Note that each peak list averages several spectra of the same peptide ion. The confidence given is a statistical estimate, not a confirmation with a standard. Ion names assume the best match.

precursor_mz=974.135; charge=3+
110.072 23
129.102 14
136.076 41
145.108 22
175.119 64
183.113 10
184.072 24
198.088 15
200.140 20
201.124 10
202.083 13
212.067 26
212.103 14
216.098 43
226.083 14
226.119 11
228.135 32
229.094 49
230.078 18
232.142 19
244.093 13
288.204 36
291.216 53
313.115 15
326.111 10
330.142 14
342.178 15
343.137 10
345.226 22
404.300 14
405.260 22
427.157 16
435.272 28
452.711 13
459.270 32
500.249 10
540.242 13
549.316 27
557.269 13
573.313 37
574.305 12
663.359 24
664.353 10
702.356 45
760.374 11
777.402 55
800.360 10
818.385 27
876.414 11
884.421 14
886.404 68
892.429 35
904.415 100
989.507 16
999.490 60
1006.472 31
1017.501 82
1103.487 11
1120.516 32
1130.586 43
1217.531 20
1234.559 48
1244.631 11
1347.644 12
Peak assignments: 175.119: y1+ +R, 288.204: y2+ +L, 435.272: y3+ +F, 549.316: y4+ +N, 663.359: y5+ +N, 777.402: y6+ +N, 892.429: y7+ +D, 1006.472: y8+ +N, 1120.516: y9+ +N, 1234.559: y10+ +N, 1347.644: y11+ +L, 232.142: b1+ +(itraq4)-S, 345.226: b2+ +I, 459.270: b3+ +N, 573.313: b4+ +N, 702.356: b5+ +E, 904.415: b7+ +DS, 1017.501: b8+ +L, 1130.586: b9+ +I, 1244.631: b10+ +N, 760.374: y6-NH3+, 1103.487: y9-NH3+, 1217.531: y10-NH3+, 800.360: b6-NH3+, 886.404: b7-H2O+, 999.490: b8-H2O+, 876.414: a7+, 989.507: a8+, 183.113: internal SL-H2O, 198.088: internal NT-H2O, 200.140: internal IN-CO, 201.124: internal SL, 202.083: internal ND-CO, 216.098: internal NT, 226.083: internal NE-H2O, 228.135: internal IN, 229.094: internal NN, 230.078: internal ND, 244.093: internal NE, 330.142: internal NTN, 342.178: internal INN, 343.137: internal NNN, 145.108: intact tag, 664.353: y5+ isotope
First choice: (itraq4)-SINNEDSLINTNNLNNNDNNNFLR
Confidence: 99%
Mods: an iTRAQ 4-plex tag on the N-terminus
Matched intensity: 77%
Residues the ladder does not order: D6-S7, T11-N13

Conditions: Species: Plasmodium falciparum. Ions fragmented via HCD.